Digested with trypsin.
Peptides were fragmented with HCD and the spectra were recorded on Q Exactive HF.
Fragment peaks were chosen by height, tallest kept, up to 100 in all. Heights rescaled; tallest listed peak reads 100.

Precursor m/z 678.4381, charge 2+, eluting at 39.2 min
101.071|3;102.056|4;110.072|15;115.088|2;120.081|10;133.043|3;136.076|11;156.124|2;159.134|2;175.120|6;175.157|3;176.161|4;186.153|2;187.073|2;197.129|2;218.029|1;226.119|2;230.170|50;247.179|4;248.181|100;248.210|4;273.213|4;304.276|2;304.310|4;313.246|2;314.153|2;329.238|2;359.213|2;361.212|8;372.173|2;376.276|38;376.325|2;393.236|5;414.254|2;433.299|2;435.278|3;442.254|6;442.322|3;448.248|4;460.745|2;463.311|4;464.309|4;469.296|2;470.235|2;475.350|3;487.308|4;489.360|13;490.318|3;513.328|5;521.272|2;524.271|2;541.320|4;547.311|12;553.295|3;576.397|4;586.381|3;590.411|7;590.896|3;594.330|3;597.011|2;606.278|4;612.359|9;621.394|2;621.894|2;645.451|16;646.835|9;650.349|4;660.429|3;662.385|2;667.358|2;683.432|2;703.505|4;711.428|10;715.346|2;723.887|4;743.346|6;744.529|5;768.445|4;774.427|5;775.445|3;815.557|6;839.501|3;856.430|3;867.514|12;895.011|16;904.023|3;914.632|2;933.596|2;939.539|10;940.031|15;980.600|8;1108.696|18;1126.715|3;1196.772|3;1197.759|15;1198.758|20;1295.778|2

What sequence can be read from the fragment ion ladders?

Precursor record: m/z 678.4381 | charge 2+ | neutral mass 1354.862 Da.

Here is the y series, read from the C-terminus and starting from water plus a proton (19.018):
y1 376.276: +357.258 = K(+229.16)
y2 489.360: +113.084 = L/I
y(n) 645.451: +156.091 = a gap consistent with R, or G + V
Taking the last y ion from MH+ leaves 710.42 = an unread stretch

Stepping through the b ions from the N-terminus, beginning from a proton (1.007):
b1 329.238: +328.231 = V with the terminal +229.16
b(n) 612.359: +283.121 = a gap consistent with P + W
b(n) 711.428: +99.069 = V
b(n) 768.445: +57.017 = G
b(n) 867.514: +99.069 = V
b(n) 980.600: +113.086 = L/I
Delta (MH+ - H2O - last b): 357.26 = K(+229.16)

Partial sequence: (tmt)-V{283.121}VGVLK(tmt). L stands for leucine or isoleucine, which have the same mass.

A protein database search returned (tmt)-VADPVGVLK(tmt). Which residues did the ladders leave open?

The gap of 283.121 is ADP, calculated 283.117.
Peptide mass: 1354.859 Da (calculated).

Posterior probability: 0.98
Fragment annotation: y1 +K(tmt) at 376.28, y2 +L at 489.36, y4 +GV at 645.45, b1 +(tmt)-V at 329.24, b4 +ADP at 612.36, b5 +V at 711.43, b6 +G at 768.45, b7 +V at 867.51, b8 +L at 980.60, a3 at 487.31, a5 at 683.43, intact tag at 230.17